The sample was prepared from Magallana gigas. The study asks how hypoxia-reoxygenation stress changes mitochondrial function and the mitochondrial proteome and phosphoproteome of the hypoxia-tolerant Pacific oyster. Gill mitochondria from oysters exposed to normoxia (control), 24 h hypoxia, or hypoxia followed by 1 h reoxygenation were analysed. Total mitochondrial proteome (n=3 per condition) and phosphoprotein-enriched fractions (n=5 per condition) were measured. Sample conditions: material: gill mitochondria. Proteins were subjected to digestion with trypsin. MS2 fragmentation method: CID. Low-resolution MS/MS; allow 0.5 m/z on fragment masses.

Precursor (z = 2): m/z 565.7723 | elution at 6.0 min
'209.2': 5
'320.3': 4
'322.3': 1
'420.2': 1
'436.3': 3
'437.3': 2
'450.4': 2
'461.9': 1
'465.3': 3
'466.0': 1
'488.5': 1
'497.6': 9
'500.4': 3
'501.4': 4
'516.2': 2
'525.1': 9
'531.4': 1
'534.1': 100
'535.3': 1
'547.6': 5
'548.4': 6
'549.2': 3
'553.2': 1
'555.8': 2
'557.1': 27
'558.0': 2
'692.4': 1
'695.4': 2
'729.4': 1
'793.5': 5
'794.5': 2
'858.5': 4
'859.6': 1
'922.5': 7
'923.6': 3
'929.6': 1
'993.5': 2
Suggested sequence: HAETQKNM[Oxidation]R
Estimated probability: 99%
Mods: oxidation on M8 | Calculated mass: 1129.5298 Da | Matched intensity: 30% | Observed mass: 1129.530 Da | Order not shown by the fragments: T4-K6, N7-R9
Annotation:
'209.2': 5 "b2"
'320.3': 4 "b3-H2O"
'322.3': 1 "?"
'420.2': 1 "?"
'436.3': 3 "y3"
'437.3': 2 "?"
'450.4': 2 "?"
'461.9': 1 "?"
'465.3': 3 "?"
'466.0': 1 "?"
'488.5': 1 "?"
'497.6': 9 "y8 2+"
'500.4': 3 "?"
'501.4': 4 "?"
'516.2': 2 "?"
'525.1': 9 "?"
'531.4': 1 "?"
'534.1': 100 "?"
'535.3': 1 "?"
'547.6': 5 "?"
'548.4': 6 "?"
'549.2': 3 "?"
'553.2': 1 "?"
'555.8': 2 "?"
'557.1': 27 "parent-H2O 2+"
'558.0': 2 "?"
'692.4': 1 "?"
'695.4': 2 "b6"
'729.4': 1 "?"
'793.5': 5 "y6"
'794.5': 2 "y6 iso1"
'858.5': 4 "?"
'859.6': 1 "?"
'922.5': 7 "y7"
'923.6': 3 "y7 iso1"
'929.6': 1 "?"
'993.5': 2 "y8"